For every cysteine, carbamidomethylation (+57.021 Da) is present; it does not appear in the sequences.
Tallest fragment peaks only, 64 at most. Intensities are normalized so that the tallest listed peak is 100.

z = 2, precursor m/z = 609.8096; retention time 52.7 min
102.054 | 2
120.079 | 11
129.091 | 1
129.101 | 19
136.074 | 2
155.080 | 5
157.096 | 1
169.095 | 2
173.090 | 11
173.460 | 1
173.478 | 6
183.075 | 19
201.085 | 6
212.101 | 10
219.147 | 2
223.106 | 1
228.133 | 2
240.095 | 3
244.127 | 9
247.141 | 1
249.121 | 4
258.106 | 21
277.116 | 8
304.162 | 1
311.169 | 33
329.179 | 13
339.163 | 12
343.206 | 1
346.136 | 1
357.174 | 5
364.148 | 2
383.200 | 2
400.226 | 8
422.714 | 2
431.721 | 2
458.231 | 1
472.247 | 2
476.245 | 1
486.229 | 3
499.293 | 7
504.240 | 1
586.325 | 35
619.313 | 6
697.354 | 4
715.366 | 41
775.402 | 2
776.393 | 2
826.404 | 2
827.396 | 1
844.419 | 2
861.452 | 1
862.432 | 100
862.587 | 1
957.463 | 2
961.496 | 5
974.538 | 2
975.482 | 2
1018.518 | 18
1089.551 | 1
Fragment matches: 102.054 a1, 120.079 imm. F, 129.101 int. GV-CO, 157.096 int. GV, 169.095 int. PA, 173.090 a2, 183.075 b2-H2O, 201.085 b2, 219.147 int. VF-CO, 228.133 int. AGV, 240.095 b3-H2O, 244.127 y3, 247.141 int. VF, 249.121 int. FE-CO, 258.106 b3, 277.116 int. FE, 304.162 int. GVF, 329.179 a4, 339.163 b4-H2O, 343.206 int. SVR, 346.136 int. FES-H2O, 357.174 b4, 364.148 int. FES, 383.200 y4-NH3, 400.226 y4, 422.714 y8-H2O^2, 431.721 y8^2, 472.247 y9-H2O^2, 476.245 a5, 486.229 b5-H2O, 499.293 y5, 504.240 b5, 586.325 y6, 697.354 y7-H2O, 715.366 y7, 844.419 y8-H2O, 862.432 y8, 957.463 b9-H2O, 961.496 y9, 975.482 b9, 1018.518 y10, 1089.551 y11
Potential peptides:
1) EAGVFESVRPAG [99%]
Mods: none; Calculated mass: 1217.6041 Da; Precursor mass error: +0.5 ppm; Intensity explained: 84%; Cleavages seen: 9 of 11; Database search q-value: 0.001; Neutral mass: 1217.605 Da; Residues whose order the peaks leave open: P10-G12

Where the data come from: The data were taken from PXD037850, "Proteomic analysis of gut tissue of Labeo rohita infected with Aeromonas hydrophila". Species of origin: Labeo rohita. The sample: material: intestine tissue; treatment: vehicle (PBS injection); time: 48 hours post infection. Cleaved with trypsin. Acquired on Orbitrap Fusion with HCD.